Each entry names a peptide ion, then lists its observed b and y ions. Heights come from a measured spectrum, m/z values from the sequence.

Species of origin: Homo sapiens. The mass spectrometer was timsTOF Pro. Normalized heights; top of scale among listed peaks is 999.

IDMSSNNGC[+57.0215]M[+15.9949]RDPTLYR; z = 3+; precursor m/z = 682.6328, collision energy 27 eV
229.118  315 (b2+)
325.187  815 (y5++)
649.367  201 (y5+)
699.266  391 (b12++)
756.838  782 (y12++)
800.354  429 (y13++)
843.870  554 (y14++)
909.390  999 (y15++)
966.904  532 (y16++)

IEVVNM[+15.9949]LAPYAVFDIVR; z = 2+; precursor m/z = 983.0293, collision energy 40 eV
342.202  316 (b3+)
502.298  82 (y4+)
649.367  582 (y5+)
702.349  493 (b6+)
748.435  689 (y6+)
815.433  626 (b7+)
819.472  740 (y7+)
886.470  544 (b8+)
982.536  999 (y8+)
983.523  860 (b9+)
1079.588  221 (y9+)
1150.625  348 (y10+)

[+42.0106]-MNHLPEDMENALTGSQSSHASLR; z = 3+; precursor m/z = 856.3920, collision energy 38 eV
425.160  770 (b3+)
515.257  830 (y10++)
538.244  356 (b4+)
565.781  220 (y11++)
570.228  787 (b9++)
635.297  237 (b5+)
662.768  999 (b11++)
719.310  567 (b12++)
757.395  550 (y7+)
764.340  347 (b6+)
885.454  322 (y8+)
1029.507  390 (y10+)
1130.555  576 (y11+)

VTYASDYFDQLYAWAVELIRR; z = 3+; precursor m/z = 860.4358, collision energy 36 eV
364.187  704 (b3+)
428.772  565 (y7++)
435.224  819 (b4+)
522.256  647 (b5+)
638.862  761 (y10++)
695.404  663 (y11++)
759.433  843 (y12++)
800.346  393 (b7+)
816.946  819 (y13++)
890.481  843 (y14++)
972.012  876 (y15++)
1029.526  999 (y16++)
1073.042  819 (y17++)
1108.560  459 (y18++)
1190.092  614 (y19++)